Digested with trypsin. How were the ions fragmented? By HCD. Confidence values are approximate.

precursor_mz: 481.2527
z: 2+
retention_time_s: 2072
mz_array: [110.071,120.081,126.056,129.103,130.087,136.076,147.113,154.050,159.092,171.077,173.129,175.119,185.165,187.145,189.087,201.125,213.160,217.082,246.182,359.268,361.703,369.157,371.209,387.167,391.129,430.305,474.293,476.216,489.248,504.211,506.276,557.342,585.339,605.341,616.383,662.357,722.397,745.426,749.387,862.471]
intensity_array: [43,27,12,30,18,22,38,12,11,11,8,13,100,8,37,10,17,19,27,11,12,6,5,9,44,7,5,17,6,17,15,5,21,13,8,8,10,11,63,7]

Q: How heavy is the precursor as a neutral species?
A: 960.491 Da [(m/z − 1.00728) × 2].

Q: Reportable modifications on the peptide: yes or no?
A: No, none to report.

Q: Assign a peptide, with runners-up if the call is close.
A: SEEWALVK (confidence 0.99)

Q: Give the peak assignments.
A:
  147.11 y1
  246.18 y2
  359.27 y3
  430.31 y4
  616.38 y5
  745.43 y6
  217.08 b2
  129.10 y1-H2O
  130.09 y1-NH3
  189.09 a2
  369.16 int EWA-H2O
  371.21 int WAL
  387.17 int EWA
  159.09 imm. W
Apparently also in the isolation window: RLSVEHIVPSFR, charge 3, m/z 480.61; its peaks: y1 175.12, y4 506.28, b5 585.34, y5 605.34, b6 722.40